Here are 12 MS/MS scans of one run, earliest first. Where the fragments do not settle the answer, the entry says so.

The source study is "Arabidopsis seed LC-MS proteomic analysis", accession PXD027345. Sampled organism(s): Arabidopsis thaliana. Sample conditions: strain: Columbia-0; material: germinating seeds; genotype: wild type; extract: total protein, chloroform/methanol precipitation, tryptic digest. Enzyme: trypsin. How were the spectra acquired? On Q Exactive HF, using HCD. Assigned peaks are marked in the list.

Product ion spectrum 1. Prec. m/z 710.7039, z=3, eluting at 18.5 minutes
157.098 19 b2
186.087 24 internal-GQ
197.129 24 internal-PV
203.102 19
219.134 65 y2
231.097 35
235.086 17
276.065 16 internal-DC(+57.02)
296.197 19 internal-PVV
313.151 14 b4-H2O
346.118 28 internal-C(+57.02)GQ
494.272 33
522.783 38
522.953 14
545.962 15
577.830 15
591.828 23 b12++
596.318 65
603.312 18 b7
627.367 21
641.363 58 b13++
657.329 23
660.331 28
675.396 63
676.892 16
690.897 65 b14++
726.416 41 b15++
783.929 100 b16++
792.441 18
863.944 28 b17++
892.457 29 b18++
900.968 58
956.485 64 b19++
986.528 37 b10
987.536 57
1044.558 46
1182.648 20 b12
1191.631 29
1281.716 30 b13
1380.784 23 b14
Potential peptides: {"VGSSSGKPTK(+57.02)PVVVADC(+57.02)GQLS": "very weak, 35%", "VGSSSGK(+57.02)PTKPVVVADC(+57.02)GQLS": "very weak, 35%", "none of these": "very weak, 30%"}

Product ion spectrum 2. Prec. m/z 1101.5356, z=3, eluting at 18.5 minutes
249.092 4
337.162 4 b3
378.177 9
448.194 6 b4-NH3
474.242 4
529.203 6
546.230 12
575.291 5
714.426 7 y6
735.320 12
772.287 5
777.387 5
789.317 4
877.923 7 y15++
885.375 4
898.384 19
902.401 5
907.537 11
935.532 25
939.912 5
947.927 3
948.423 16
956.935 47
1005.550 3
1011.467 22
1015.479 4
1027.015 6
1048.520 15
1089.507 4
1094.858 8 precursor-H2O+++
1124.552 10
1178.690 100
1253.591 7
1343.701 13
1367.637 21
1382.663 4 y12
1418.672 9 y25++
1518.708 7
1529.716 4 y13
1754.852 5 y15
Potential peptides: {"QHAQPGKEHVMESSPQFSSSDYQ(+0.98)PSNKLR isolated at M+2": "very weak, 35%", "QHAQPGKEHVMESSPQ(+0.98)FSSSDYQPSNKLR isolated at M+2": "very weak, 15%", "none of these": "weak, 50%"}

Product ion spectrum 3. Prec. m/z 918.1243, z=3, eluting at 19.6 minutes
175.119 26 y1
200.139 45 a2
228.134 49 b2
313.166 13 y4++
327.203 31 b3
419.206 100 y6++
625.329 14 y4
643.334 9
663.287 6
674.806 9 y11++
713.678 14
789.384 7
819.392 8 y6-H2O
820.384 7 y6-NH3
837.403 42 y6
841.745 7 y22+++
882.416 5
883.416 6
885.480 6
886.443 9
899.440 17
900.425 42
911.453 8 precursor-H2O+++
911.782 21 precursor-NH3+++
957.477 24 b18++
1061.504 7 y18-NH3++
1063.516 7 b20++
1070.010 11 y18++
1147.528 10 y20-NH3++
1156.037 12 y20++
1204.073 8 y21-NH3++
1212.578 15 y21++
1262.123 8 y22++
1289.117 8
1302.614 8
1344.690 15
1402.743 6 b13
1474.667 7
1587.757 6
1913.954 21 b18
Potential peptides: {"NIVIGDAPVRTHEHGTTDPDYMRR isolated at M+2": "strong, 90%"}
Share of listed intensity explained: 76%
Stretches of unproven order: N1-I2, G5-D6, A7-E13, H14-D18, P19-D20, Y21-R23

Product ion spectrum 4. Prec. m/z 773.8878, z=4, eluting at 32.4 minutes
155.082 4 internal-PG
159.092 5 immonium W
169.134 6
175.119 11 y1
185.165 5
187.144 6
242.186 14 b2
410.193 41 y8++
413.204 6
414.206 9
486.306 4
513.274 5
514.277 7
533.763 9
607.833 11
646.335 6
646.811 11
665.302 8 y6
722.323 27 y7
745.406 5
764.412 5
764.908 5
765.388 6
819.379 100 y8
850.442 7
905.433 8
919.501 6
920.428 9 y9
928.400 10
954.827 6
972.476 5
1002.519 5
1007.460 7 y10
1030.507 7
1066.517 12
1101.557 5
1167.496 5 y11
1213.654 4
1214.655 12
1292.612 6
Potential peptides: {"LKTLDAYNIVDHKWVQC(+57.02)STPGGSC(+57.02)SVR isolated at M+1": "strong, 90%"}
Share of listed intensity explained: 54%
Stretches of unproven order: L1-K2, T3-Q16, G22-V26

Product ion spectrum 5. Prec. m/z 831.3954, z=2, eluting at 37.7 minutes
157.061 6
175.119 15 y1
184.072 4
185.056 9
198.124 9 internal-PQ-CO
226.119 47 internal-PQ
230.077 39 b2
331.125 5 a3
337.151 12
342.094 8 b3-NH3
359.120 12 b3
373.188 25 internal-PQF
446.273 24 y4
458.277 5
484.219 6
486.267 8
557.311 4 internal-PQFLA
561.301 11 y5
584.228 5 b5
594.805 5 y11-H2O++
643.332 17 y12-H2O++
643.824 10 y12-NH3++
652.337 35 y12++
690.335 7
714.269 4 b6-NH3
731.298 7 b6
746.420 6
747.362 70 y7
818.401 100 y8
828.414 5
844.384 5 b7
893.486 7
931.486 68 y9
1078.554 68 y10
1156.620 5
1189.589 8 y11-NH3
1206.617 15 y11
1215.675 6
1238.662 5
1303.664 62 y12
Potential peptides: {"NN(+0.98)EPQFLAGEDSALR": "weak, 55%", "N(+0.98)NEPQFLAGEDSALR": "weak, 45%"}

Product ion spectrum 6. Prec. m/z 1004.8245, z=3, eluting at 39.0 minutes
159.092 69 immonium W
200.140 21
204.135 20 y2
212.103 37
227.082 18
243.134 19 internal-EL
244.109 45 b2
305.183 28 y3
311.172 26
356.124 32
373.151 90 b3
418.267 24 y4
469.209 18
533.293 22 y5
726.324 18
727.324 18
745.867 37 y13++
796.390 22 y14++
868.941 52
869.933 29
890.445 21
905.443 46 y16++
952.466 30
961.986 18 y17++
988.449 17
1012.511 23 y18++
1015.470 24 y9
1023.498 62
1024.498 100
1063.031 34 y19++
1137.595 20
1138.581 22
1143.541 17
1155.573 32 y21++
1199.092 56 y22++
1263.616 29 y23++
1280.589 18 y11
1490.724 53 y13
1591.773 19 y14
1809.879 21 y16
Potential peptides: {"WGELESGQTTIAFTPLHQHETDDLTGK isolated at M+1": "very strong, 99%"}
Share of listed intensity explained: 57%
Stretches of unproven order: W1-G2, G7-Q8, A12-F13, P15-L16, H17-Q18, H19-D22, G26-K27

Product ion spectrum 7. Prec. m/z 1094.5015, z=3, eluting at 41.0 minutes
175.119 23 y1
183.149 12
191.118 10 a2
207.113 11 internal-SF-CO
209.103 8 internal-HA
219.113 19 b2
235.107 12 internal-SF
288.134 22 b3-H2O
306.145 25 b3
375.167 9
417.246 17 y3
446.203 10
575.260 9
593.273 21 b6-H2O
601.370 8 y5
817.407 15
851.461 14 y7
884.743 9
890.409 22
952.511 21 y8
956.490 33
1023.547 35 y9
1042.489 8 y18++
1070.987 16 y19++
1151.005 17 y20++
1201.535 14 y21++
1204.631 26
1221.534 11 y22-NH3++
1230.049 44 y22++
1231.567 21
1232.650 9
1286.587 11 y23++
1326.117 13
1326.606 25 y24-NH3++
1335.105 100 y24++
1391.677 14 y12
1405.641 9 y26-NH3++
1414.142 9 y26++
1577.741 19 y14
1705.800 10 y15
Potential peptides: {"FASFGTPLGTC(+57.02)GSYQQGEC(+57.02)HAATSYAILER isolated at M+2": "very strong, 99%"}
Share of listed intensity explained: 75%
Stretches of unproven order: F1-A2, G5-T6, S13-Q15, G17-E18, C19-A21, S24-Y25, A26-I27, L28-E29

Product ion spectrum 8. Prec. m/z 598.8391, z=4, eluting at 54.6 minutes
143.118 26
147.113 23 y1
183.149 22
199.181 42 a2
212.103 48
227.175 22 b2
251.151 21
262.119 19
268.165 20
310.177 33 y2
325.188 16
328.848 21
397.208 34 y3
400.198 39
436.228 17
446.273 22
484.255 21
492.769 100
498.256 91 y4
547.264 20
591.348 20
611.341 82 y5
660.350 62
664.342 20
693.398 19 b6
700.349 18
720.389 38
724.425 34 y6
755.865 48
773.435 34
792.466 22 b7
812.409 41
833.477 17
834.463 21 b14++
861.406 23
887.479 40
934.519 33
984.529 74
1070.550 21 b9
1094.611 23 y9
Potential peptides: {"LLLHESVYDKVLEQLLTSYK isolated at M+1": "very strong, 99%"}
Share of listed intensity explained: 35%
Protein match: Aldehyde dehydrogenase family 7 member B4 (ALDH7B4, Q9SYG7)
Stretches of unproven order: L3-S6, Y8-D9, K10-V11, L12-Q14

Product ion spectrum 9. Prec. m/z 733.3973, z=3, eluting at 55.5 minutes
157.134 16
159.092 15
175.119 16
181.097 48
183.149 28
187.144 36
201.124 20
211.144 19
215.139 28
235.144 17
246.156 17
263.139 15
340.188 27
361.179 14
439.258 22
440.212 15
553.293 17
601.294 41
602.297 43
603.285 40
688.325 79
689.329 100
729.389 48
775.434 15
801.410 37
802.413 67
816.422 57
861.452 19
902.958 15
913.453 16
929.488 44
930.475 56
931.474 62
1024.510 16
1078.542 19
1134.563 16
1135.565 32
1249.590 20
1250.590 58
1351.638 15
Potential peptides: not identified

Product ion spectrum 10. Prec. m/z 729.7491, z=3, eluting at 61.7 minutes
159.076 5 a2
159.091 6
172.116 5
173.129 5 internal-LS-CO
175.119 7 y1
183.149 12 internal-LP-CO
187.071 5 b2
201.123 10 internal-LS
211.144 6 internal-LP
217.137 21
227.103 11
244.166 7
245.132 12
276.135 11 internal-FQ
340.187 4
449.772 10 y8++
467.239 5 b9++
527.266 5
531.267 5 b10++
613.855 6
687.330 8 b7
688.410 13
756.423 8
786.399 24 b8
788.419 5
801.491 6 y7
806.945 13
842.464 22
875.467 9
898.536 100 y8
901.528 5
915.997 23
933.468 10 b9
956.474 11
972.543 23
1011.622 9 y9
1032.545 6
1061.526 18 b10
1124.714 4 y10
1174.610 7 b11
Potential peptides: {"DASGKEVVFQLLPLSEIALR isolated at M+2": "very strong, 99%"}
Share of listed intensity explained: 55%
Stretches of unproven order: D1-A2, S3-V7, L14-L19

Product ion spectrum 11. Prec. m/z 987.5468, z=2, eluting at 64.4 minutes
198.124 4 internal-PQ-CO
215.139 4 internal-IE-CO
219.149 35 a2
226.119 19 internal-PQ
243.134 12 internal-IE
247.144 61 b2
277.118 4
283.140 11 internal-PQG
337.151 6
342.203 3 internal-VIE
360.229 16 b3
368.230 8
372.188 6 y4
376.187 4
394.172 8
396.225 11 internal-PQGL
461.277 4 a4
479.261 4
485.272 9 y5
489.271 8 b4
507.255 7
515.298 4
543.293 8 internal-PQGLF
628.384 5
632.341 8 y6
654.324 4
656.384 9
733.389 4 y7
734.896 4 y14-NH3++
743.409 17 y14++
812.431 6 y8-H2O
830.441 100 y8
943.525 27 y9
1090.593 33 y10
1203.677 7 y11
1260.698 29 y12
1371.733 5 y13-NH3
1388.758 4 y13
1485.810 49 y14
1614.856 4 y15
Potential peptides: {"FVIEPQGLFLPTFLN(-17.03)AGK": "moderate, 70%", "none of these": "very weak, 30%"}

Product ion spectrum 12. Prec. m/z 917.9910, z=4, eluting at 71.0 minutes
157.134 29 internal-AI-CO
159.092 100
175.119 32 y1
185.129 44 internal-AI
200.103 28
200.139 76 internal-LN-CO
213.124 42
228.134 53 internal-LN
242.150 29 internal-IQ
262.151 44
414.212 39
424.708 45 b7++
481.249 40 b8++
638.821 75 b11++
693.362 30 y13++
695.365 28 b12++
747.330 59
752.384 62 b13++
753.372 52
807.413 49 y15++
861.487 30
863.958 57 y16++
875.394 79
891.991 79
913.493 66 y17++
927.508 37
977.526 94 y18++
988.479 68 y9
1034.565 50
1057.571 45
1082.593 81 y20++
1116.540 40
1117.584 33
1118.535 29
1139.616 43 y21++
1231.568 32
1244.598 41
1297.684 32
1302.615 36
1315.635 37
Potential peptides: {"HAM(+15.99)EIIHLLSDLNPIQVIIDAIVNSGPREDATR isolated at M+2": "strong, 85%", "none of these": "very weak, 15%"}
Share of listed intensity explained: 51%
Stretches of unproven order: H1-H7, L9-D11, P14-I15, I19-D20, A21-N24, S25-T32